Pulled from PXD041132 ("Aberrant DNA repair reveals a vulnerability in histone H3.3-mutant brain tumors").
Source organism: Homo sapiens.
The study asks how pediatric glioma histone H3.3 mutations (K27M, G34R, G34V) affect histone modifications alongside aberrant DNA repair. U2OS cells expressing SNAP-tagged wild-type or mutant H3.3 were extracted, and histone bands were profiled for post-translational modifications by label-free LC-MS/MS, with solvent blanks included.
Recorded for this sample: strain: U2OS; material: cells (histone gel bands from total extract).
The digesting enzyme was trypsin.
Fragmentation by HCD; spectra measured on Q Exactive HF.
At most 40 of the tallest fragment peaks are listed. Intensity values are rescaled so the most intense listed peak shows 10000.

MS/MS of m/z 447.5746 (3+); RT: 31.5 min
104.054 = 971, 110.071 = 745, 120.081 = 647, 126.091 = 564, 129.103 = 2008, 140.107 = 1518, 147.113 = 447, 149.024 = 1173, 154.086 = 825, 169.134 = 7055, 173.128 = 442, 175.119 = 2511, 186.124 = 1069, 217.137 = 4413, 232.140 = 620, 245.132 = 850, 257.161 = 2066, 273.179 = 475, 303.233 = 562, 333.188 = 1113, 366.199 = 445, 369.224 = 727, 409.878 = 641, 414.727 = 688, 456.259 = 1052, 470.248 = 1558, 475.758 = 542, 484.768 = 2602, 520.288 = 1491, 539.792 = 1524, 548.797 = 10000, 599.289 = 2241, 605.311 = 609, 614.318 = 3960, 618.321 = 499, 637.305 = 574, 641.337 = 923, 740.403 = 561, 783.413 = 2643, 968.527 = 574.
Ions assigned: y10^2+ 548.80, a2 217.14, y11^2+ 614.32, y6 783.41, y8^2+ 484.77, y1 175.12, y5 599.29, int(AGK) 257.16, y4 470.25, y10-H2O^2+ 539.79, y9^2+ 520.29, y3 333.19, int(GK) 186.12, y7^2+ 456.26, immonium M 104.05, b2 245.13, immonium H 110.07, y11^3+ 409.88, y2 232.14, y11-H2O^2+ 605.31, y8 968.53, y8-H2O^2+ 475.76, y10^3+ 366.20
Leading candidate: LMGAGKK[Propionyl]EHTGR
Posterior probability: 90%
Formula: C56H97N19O17S | Intensity explained: 69% | Cleavages seen: 11 of 11 | Organism: Homo sapiens